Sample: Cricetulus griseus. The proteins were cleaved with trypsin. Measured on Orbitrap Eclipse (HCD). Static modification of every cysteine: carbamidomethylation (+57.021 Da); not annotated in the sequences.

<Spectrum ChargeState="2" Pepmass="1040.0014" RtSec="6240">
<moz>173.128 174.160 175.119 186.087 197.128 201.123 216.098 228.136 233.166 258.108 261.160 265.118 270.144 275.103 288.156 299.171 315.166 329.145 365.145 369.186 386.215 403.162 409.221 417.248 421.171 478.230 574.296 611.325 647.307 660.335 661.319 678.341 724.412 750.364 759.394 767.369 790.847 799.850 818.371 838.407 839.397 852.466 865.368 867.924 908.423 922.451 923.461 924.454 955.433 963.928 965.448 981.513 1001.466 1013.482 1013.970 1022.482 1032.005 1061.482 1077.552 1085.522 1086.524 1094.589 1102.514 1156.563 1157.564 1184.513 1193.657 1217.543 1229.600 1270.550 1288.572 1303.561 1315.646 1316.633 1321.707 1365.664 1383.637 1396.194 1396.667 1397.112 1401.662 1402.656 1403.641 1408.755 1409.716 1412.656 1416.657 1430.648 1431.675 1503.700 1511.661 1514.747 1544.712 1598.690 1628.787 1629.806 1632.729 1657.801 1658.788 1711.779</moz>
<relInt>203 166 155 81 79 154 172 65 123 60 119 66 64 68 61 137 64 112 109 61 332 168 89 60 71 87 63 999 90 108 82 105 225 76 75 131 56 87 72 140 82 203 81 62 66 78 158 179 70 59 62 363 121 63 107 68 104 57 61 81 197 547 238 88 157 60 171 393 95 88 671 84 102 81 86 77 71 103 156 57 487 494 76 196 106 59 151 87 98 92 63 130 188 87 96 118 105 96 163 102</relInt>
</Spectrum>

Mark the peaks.
175.119 y1 +R, 409.221 y3 +FS, 767.369 y6 +QTE, 838.407 y7 +A, 1001.466 y8 +Y, 1102.514 y9 +T, 1217.543 y10 +D, 1288.572 y11 +A, 1401.662 y12 +L, 1514.747 y13 +L, 1628.787 y14 +N, 201.123 b2 +TV, 288.156 b3 +S, 678.341 b6 +YNL, 270.144 b3-H2O, 660.335 b6-H2O, 661.319 b6-NH3, 173.128 a2, 365.145 internal SYN, 478.230 internal SYNL, 1402.656 y12+i

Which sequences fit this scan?
TVSYNLLADTYAQTEFSR, confident, 99%
Another precursor seems to contribute: EYQLNDSAAYYLNDLER, charge 2, m/z 1038.98; its peaks: 417.248 y3, 421.171 b3, 759.394 y6, 1085.522 y8, 1156.563 y9